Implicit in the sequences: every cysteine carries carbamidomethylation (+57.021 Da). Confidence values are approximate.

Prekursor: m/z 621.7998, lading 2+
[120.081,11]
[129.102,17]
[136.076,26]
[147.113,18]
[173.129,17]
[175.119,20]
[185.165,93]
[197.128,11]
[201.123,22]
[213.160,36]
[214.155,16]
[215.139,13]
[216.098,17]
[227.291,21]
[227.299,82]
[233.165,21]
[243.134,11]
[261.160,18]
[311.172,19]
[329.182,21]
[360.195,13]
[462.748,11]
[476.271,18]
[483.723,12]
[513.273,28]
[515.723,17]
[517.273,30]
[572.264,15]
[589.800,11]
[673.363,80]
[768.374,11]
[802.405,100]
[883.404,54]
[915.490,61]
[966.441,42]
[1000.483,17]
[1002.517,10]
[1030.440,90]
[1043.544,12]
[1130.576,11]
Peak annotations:
- y1-H2O, 129.102
- immonium Y, 136.076
- y1, 147.113
- a2, 185.165
- b2, 213.160
- b3, 360.195
- y4, 476.271
- y8-CH4SO²⁺, 483.723
- y8²⁺, 515.723
- y9²⁺, 572.264
- precursor-CH4SO²⁺, 589.800
- y6, 768.374
- y7, 883.404
- y8-CH4SO, 966.441
- y8, 1030.440
Match: VIM[Oxidation]DYESLEK
Match probability: 99%
Modifications: oxidation on M3 | Molecular formula: C54H87N11O20S | Error: +0.1 ppm | Share of listed intensity explained: 41% | Bond coverage: 6 of 9 | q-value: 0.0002 | Protein match: Purine nucleoside phosphorylase (PNP, P00491) | Location: 245-254 | Organism: Homo sapiens
Further peaks fit a co-eluting peptide: LSQLEGVNVER/2 at m/z 622.34, with y1 175.119, b2 201.123, b3 329.182, y4 517.273, y6 673.363, y7 802.405, y8 915.490, y9 1043.544, y10 1130.576

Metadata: The sample originates from Homo sapiens. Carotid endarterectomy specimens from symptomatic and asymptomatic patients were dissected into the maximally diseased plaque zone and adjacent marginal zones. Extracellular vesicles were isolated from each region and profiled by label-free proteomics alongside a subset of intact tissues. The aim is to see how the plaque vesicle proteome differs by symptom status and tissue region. Digestion protease: trypsin. Instrument = Orbitrap Exploris 480; fragmentation = HCD.